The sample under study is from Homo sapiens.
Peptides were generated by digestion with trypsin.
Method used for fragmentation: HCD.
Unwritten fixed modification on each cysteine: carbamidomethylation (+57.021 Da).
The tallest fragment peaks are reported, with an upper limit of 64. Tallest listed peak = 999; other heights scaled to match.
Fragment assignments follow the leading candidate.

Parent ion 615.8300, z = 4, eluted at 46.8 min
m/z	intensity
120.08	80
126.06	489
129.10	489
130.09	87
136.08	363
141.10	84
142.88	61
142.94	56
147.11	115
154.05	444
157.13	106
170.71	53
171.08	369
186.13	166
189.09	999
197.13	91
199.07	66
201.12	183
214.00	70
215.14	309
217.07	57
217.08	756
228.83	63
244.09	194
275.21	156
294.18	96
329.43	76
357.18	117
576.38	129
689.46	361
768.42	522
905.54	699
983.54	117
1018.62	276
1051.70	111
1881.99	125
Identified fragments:
147.11 → y1
275.21 → y2
576.38 → y5
689.46 → y6
905.54 → y8
1018.62 → y9
217.08 → b2
129.10 → y1-H2O
130.09 → y1-NH3
199.07 → b2-H2O
189.09 → a2
197.13 → internal IT-H2O
201.12 → internal IS
215.14 → internal IT
Potential peptides:
#1 SESGERPQITIN(deam)EISEITSIKK (40%)
#2 SESGERPQ(deam)ITINEISEITSIKK (40%)
#3 SESGERPQITINEISEITSIKK isolated at M+1 (10%)
Source protein: Histone acetyltransferase KAT5 (KAT5, Q92993); Position in protein: 431-452; Species: Homo sapiens